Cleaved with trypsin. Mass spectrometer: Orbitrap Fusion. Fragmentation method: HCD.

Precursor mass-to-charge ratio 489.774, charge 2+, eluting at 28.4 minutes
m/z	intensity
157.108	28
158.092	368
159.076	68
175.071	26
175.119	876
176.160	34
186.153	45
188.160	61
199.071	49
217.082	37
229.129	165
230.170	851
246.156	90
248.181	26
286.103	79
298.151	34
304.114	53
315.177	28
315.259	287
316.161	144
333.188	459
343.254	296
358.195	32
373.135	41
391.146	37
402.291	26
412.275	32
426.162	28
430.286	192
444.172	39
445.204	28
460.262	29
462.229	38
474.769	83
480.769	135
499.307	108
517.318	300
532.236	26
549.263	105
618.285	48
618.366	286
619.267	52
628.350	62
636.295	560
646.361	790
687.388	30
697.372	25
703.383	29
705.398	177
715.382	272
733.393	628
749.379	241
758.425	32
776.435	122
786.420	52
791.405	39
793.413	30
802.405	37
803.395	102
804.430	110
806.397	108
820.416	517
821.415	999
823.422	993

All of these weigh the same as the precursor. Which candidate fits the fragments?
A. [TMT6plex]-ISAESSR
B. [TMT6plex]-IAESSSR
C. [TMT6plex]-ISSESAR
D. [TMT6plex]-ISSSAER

C, [TMT6plex]-ISSESAR. Matched ions (b and y): 6 for A, 4 for B, 12 for C and 8 for D.

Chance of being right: 0.99
Fragment annotation:
157.108	y1-H2O
158.092	y1-NH3
159.076	internal SA
175.071	internal SS
175.119	y1
199.071	internal SE-H2O
217.082	internal SE
229.129	y2-NH3
230.170	cleaved tag
246.156	y2
286.103	internal SSE-H2O
304.114	internal SSE
315.177	y3-H2O
315.259	a1
316.161	y3-NH3
333.188	y3
343.254	b1
391.146	internal SSES
402.291	a2
412.275	b2-H2O
430.286	b2
445.204	y4-NH3
462.229	y4
480.769	precursor-H2O++
499.307	b3-H2O
517.318	b3
532.236	y5-NH3
549.263	y5
618.285	y6-H2O
618.366	a4
619.267	y6-NH3
628.350	b4-H2O
636.295	y6
646.361	b4
705.398	a5
715.382	b5-H2O
733.393	b5
776.435	a6
786.420	b6-H2O
804.430	b6